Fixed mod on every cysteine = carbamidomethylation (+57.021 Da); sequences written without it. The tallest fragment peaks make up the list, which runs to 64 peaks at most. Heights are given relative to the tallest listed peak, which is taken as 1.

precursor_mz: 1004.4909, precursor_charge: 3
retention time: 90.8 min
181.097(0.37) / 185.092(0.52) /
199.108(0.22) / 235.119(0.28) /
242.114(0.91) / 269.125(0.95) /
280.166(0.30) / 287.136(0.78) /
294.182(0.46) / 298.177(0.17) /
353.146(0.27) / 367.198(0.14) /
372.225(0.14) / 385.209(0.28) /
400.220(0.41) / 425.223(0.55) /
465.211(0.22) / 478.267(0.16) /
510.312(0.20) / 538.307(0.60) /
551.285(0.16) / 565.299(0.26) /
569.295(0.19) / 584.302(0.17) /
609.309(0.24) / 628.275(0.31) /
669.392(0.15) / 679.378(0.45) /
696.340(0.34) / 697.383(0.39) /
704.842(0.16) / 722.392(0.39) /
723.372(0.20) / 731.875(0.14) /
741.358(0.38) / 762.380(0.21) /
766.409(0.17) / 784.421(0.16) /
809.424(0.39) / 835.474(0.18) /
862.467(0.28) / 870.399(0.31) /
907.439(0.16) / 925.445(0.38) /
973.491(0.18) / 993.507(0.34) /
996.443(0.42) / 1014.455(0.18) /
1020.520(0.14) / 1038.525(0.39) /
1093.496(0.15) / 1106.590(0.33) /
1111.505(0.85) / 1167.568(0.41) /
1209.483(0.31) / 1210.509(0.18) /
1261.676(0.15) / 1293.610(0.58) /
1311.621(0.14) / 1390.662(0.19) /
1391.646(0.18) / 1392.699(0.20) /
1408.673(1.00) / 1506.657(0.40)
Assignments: 1408.67 -> y13-H3PO4; 269.13 -> b3-H2O; 242.11 -> y3-H3PO4; 1111.51 -> y10-H3PO4; 287.14 -> b3; 538.31 -> internal PPVMI; 425.22 -> internal PPVM; 185.09 -> y2-H3PO4; 294.18 -> internal PPV; 679.38 -> b7-H2O; 400.22 -> b4; 1506.66 -> y13; 697.38 -> b7; 741.36 -> internal PHTEYI; 628.28 -> internal PHTEY; 1209.48 -> y10; 280.17 -> internal PTV-H2O; 385.21 -> internal PTVS; 609.31 -> internal PSPPVM; 465.21 -> internal PHTE; 569.30 -> internal PTVSPS; 973.49 -> y18-H3PO4^2; 1014.46 -> y9-H3PO4; 298.18 -> internal PTV; 766.41 -> b8-H2O; 704.84 -> y13-H3PO4^2; 784.42 -> b8; 478.27 -> internal PSPPV; 1261.68 -> b13; 669.39 -> a7; 372.23 -> a4; 1311.62 -> y12-H3PO4
Peptide: GTQLPTVSPSPPVMIPTVPHTEYIEGS[+79.9663]P (confidence 85%); else something else (confidence 15%)
Mods: phosphorylation on S27; Chemical formula: C132H208N31O45PS; Mass error: +3.6 ppm; Cleavages seen: 7 of 27; Source protein: Microtubule-associated protein 6 (Map6, Q7TSJ2); Residues: 879-906; Organism: Mus musculus; Observed mass: 3010.451 Da; Residues the ladder does not order: G1-Q3, P5-V7, P9-V13, M14-I15, P16-V18, P19-P28

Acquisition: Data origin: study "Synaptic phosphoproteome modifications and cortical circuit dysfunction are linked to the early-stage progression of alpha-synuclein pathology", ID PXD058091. Organism(s): Mus musculus. The sample: strain: C57; material: sensorimotor cortex homogenate; treatment: monomeric alpha-synuclein (control); time: 3 months post-injection; extract: phosphopeptide enrichment (PolyMAC). For digestion, trypsin was used. Acquisition details: instrument Orbitrap Fusion Lumos, fragmentation HCD.